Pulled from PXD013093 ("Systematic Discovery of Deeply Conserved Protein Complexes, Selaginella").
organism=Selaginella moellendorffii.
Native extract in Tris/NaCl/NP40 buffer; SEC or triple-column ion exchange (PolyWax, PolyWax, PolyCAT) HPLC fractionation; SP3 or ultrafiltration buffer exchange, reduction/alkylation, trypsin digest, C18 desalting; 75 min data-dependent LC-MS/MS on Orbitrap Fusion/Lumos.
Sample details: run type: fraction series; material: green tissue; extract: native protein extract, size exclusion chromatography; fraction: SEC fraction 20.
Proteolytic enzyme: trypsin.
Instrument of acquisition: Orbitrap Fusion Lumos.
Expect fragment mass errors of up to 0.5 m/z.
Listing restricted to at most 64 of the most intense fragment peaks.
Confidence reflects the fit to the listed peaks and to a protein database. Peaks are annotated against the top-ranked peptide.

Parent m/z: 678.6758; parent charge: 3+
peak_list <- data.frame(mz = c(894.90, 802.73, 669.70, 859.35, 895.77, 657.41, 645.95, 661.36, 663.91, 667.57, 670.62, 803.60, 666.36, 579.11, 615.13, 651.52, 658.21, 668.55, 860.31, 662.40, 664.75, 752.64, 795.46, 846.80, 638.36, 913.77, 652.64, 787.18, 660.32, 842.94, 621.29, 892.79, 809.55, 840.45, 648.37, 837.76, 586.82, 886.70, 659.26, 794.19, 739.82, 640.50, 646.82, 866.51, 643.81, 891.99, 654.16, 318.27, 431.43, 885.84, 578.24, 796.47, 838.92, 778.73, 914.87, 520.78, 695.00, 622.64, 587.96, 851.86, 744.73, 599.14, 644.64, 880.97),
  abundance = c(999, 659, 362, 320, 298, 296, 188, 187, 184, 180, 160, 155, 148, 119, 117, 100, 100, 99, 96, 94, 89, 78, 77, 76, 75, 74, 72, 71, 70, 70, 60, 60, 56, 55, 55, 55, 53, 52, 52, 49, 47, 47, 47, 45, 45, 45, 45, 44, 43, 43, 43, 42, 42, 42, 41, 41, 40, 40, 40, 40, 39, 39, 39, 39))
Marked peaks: 795.46 -> y(7), 695.00 -> y(13) 2+, 802.73 -> y(15) 2+ +TN, 859.35 -> y(16) 2+ +I, 894.90 -> y(17) 2+ +A, 645.95 -> y(18) 3+ +M[+15.9949], 318.27 -> b(3) +VM[+15.9949]A, 669.70 -> b(13) 2+, 796.47 -> y(7) isotope
Putative peptide: VM[+15.9949]AITNNSGVHVVYDSVGR
Assignment confidence: medium
Alternative assignments: none
Measured neutral mass: 2033.006 Da